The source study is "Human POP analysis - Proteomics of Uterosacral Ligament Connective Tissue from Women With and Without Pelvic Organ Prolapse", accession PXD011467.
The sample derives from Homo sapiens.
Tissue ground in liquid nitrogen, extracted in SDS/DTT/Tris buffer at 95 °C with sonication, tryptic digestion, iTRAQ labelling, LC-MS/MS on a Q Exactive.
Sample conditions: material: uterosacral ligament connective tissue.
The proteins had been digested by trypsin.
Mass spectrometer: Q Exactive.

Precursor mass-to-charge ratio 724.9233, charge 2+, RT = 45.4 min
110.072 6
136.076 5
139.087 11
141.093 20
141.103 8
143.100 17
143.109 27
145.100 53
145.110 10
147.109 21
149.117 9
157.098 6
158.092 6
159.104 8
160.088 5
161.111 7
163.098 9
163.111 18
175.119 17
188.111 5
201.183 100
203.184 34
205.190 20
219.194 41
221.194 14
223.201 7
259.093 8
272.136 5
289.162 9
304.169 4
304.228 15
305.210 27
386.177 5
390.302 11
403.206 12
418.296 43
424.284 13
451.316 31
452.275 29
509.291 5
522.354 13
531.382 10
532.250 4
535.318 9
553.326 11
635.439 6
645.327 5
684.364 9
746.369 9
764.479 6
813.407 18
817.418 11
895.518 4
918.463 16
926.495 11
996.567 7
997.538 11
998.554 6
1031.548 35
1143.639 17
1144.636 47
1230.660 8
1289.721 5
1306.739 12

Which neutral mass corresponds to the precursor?
Using (m/z − 1.00728) × 2, the mass is 1447.832 Da.

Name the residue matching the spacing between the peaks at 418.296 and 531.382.
With a residue mass of 113.084, leucine or isoleucine (L/I) matches the gap of 113.086.

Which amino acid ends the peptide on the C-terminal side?
R = arginine.

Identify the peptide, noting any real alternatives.
  [+304.2054]-ILTATIENNR, very high

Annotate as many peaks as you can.
418.296  b1
1031.548  y9
305.210  whole tag
175.119  y1
918.463  y8
403.206  y3
817.418  y7
390.302  a1
531.382  b2
289.162  y2
158.092  y1-NH3
645.327  y5
386.177  y3-NH3
272.136  y2-NH3
532.250  y4

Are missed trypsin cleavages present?
The peptide contains none.

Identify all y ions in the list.
y1, y2, y3, y4, y5, y7, y8 and y9.